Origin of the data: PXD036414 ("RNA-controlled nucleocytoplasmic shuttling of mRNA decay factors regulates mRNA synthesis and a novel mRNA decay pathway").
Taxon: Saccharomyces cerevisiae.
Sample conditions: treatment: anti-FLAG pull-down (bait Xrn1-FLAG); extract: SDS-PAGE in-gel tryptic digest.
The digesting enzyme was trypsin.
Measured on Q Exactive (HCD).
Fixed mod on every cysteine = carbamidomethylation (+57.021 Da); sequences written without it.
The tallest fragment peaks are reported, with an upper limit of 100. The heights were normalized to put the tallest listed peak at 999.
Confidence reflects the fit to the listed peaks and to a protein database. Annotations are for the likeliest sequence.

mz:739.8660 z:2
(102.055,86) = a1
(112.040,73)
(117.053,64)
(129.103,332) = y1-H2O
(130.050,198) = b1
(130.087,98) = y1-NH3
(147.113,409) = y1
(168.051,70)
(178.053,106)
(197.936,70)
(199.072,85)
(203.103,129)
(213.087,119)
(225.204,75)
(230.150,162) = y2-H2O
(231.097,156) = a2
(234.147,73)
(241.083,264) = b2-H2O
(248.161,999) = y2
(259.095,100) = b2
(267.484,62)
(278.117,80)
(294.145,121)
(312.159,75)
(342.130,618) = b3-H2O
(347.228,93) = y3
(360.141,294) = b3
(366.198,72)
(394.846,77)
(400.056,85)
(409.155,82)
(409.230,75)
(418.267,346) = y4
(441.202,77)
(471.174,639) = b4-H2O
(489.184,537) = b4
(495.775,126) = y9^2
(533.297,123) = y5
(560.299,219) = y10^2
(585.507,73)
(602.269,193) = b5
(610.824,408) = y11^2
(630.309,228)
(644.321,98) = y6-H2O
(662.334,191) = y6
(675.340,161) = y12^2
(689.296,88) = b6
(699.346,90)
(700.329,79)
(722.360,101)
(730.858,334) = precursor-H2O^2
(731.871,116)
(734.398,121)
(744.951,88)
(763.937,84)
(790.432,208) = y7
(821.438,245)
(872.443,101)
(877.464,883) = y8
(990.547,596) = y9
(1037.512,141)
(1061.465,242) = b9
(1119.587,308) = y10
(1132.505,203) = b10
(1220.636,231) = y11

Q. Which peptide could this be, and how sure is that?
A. [Acetyl]-SETELSKEDAVTK
P(correct): 0.99